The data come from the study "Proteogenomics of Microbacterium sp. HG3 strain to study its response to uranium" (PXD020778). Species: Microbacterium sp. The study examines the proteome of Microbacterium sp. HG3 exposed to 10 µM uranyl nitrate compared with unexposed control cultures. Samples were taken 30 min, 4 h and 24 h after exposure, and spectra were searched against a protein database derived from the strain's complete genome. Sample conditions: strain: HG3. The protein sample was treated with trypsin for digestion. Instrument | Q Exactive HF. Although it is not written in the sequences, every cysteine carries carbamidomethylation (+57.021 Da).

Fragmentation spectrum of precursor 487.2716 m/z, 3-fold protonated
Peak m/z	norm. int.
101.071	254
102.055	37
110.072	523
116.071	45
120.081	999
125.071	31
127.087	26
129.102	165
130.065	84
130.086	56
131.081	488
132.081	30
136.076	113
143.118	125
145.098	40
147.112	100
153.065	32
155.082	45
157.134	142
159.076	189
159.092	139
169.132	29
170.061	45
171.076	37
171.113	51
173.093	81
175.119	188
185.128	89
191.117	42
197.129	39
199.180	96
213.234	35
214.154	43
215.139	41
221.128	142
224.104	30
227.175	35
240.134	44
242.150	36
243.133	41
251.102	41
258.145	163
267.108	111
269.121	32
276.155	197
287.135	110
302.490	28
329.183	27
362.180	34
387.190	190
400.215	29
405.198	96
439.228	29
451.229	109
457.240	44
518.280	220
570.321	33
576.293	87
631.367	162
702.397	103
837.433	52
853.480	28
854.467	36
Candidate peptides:
1) SAQLGLSTAIIEEK | 0.99
Mods: none | Monoisotopic mass: 1458.7930 Da | Precursor error: -0.0 ppm | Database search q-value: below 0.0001 | Precursor neutral mass: 1458.793 Da | Residues whose order the peaks leave open: S1-A2, S7-T8
Fragment matches: 147.112 y1 | 276.155 y2 | 405.198 y3 | 518.280 y4 | 631.367 y5 | 702.397 y6 | 159.076 b2 | 287.135 b3 | 400.215 b4 | 457.240 b5 | 570.321 b6 | 129.102 y1-18 | 130.086 y1-17 | 258.145 y2-18 | 387.190 y3-18 | 269.121 b3-18 | 439.228 b5-18 | 131.081 a2 | 101.071 immonium Q | 102.055 immonium E